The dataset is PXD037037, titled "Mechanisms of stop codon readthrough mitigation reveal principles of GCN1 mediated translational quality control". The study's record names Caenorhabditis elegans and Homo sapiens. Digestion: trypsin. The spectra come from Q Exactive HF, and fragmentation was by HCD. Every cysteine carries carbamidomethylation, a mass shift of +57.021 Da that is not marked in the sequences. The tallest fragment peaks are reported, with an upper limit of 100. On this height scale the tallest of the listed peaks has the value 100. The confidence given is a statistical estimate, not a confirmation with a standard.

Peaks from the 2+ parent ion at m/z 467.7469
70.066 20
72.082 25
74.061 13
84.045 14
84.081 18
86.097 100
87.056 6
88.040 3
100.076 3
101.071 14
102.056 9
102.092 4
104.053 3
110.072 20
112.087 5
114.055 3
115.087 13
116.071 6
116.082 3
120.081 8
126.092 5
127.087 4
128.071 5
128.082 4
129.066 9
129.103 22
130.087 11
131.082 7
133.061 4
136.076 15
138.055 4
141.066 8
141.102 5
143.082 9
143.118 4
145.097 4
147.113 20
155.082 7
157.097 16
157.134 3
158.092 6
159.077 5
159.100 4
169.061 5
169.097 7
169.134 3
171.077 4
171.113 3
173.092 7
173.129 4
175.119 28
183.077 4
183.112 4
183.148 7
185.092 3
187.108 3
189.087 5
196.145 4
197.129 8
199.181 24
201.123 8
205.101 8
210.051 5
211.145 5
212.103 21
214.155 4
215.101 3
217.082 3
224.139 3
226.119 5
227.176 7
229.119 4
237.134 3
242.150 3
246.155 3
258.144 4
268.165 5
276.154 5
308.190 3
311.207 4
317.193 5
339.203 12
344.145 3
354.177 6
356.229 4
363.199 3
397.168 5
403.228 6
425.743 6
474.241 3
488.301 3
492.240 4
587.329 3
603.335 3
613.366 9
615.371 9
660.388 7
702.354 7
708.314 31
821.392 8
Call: ILSEETSR
Match probability: 0.95
Mass error: +2.7 ppm
Share of listed intensity explained: 30%
Bond coverage: 5 of 7
Neutral mass: 933.479 Da
Order not fixed by the main ion series: S3-E4, T6-S7
Explained peaks:
74.06 immonium T
84.05 immonium E-H2O
86.10 immonium L/I
102.06 immonium E
112.09 immonium R-NH3
158.09 y_1-NH3+
175.12 y_1+
199.18 a_2+
227.18 b_2+
363.20 y_3+
492.24 y_4+
708.31 y_6+
821.39 y_7+